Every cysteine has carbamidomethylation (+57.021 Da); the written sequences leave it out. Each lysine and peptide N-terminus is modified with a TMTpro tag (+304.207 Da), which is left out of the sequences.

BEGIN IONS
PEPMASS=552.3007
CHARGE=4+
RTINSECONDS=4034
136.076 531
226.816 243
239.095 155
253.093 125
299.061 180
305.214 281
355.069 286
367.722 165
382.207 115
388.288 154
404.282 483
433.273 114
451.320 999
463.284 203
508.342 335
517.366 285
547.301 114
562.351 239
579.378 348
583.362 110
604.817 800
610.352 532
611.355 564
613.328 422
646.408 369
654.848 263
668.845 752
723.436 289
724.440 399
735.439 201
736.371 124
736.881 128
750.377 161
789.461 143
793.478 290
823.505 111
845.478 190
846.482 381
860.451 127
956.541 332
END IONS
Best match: VLEFYHDQYQQK
Estimated probability: 99%
Mods: only the fixed ones; Monoisotopic mass: 2205.1715 Da; Mass error: +1.0 ppm; Share of listed intensity explained: 51%; Bonds covered: 11 of 11; Protein: Methyl-accepting chemotaxis protein (Bd3092, Q6MIQ9); Organism: Bdellovibrio bacteriovorus; Measured neutral mass: 2205.174 Da; Order taken from the database: none
Labelled peaks:
y1	451.320
y2	579.378
b1	404.282
b2	517.366
b3	646.408
b4	793.478
b5	956.541
b6^2	547.301
b7^2	604.817
b8^2	668.845
b9^2	750.377
y2-17	562.351
internal-HD	253.093
Imm-Y	136.076
cleaved tag	305.214

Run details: Derived from Bdellovibrio bacteriovorus HD100. Conditions of this sample: strain: HD100 and K-12 MG1655; material: cell pellet; genotype: wild type; medium: Ca/HEPES buffer. The protease used was trypsin. Instrument used: Orbitrap Fusion Lumos.